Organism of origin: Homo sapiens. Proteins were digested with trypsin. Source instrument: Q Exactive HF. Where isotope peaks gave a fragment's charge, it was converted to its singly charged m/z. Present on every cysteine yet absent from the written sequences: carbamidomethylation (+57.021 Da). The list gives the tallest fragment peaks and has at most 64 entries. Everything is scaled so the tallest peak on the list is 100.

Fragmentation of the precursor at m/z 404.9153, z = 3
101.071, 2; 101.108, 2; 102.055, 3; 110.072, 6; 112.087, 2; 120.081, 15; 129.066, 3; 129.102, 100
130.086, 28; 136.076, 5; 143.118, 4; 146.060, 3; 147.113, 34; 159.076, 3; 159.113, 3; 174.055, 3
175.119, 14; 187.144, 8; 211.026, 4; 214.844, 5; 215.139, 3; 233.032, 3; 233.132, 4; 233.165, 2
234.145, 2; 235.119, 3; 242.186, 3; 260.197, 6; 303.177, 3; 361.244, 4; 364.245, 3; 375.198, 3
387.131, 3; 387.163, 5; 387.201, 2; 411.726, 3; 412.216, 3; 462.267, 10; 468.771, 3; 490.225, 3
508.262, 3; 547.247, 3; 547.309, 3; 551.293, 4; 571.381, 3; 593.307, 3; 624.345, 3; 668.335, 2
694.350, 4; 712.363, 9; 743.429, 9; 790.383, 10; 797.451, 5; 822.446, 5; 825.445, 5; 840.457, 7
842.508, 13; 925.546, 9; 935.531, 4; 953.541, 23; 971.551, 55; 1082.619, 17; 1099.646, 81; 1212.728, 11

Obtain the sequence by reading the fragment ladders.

Taking the precursor at m/z 404.9153 with its charge of 3+, we get a neutral mass of 1211.724 Da.

y ladder, read from the C-terminal end, beginning with water plus a proton (19.018):
y1 147.113: +128.095 = K
y2 260.197: +113.084 = L/I
y3 361.244: +101.047 = T
y5 571.381: +210.137 = tentatively L/I + P, order unknown
y7 842.508: +271.127 = tentatively D + R, order unknown
y8 971.551: +129.043 = E
y9 1099.646: +128.095 = K
Going from the last y ion to the whole peptide (MH+): 113.09 = L/I

Reading the b ions from the N-terminus, with a proton (1.007) as the start:
b2 242.186: +241.179 = tentatively K + L/I, order unknown
b 953.541: +711.355 = unidentified residues
Going from the last b ion to the whole peptide (MH+ minus water): 241.18 = tentatively K + L/I, order unknown

Result: LKE(271.127 Da)(210.137 Da)TLK, incomplete where a mass is shown. L = Leu or Ile.

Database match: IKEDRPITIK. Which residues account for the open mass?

DR accounts for the 271.127 gap (calc. 271.128).
PI accounts for the 210.137 gap (calc. 210.137).
The peptide's calculated mass is 1211.724 Da.

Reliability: very strong
Peaks accounted for:
ion	m/z
y1	147.113
y2	260.197
y3	361.244
y5	571.381
y6 2+	364.245
y7	842.508
y8	971.551
y9	1099.646
b2	242.186
b8	953.541
y1-H2O	129.102
y1-NH3	130.086
y9-NH3	1082.619
b4-NH3 2+	235.119
b5-H2O	624.345
b8-H2O	935.531
a8	925.546
prec	1212.728
int. IT-CO	187.144
int. IT	215.139
immonium K	101.108
immonium E	102.055
immonium R-NH3	112.087